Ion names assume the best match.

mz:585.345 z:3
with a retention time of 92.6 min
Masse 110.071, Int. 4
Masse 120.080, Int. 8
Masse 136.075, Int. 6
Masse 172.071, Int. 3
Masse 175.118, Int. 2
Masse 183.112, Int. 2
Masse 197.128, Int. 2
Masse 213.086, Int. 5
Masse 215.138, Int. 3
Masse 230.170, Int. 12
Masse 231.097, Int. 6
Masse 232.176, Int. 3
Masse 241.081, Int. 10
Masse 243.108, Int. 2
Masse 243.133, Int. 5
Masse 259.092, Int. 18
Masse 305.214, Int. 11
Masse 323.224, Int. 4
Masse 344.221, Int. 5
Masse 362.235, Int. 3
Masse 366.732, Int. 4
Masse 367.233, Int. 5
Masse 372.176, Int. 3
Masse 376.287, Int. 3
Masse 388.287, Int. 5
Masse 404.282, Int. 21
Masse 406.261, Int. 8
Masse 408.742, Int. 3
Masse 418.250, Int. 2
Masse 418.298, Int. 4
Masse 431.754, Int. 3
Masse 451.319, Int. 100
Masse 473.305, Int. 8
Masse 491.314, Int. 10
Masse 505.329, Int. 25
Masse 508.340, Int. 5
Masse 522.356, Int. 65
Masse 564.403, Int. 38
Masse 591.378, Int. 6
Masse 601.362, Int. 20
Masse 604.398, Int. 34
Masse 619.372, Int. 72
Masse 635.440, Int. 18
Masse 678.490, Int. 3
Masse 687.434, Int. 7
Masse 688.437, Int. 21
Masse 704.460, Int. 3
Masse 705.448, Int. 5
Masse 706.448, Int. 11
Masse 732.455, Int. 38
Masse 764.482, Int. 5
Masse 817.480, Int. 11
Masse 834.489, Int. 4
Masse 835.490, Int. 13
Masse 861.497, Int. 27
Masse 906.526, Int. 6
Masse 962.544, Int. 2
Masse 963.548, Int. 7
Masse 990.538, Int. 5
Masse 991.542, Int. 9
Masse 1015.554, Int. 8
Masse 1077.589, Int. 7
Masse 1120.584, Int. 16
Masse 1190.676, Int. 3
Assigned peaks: int(LE-CO) (215.138), int(EE-CO) (231.097), int(EE-H2O) (241.081), int(LE) (243.133), int(EE) (259.092), intact tag (305.214), int(LEE) (372.176), a1 (376.287), b1 (404.282), y1 (451.319), b2-H2O (473.305), b2 (491.314), y2-NH3 (505.329), y2 (522.356), a3 (591.378), b3-H2O (601.362), b3 (619.372), y3 (635.440), a4 (704.460), b4 (732.455), y4 (764.482), b5 (861.497), b6 (990.538)
Proposed sequence: (+304.21)-VSQLEEELAK(+304.21)
Chance of being right: 0.99
Mods: a TMTpro tag on the N-terminus and a TMTpro tag on K10 | Monoisotopic mass: 1753.0119 Da | Intensity explained: 61% | Backbone bonds with an ion: 9 of 9 | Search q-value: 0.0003 | Taxon: Mus musculus | Order taken from the database: none
Probably co-isolated: (+304.21)-TVVTEAGNLLK(+304.21), 3+, precursor 585.03. Ions: y2 (564.403), b3 (604.398), b4 (705.448), b5 (834.489), b7 (962.544)

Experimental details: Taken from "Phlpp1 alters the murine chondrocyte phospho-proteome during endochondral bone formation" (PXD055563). Sample species: Mus musculus. Conditions of this sample: material: chondrocytes; extract: total protein (unenriched); fraction: 10. Proteins were digested with trypsin. Data were collected on Orbitrap Fusion Lumos.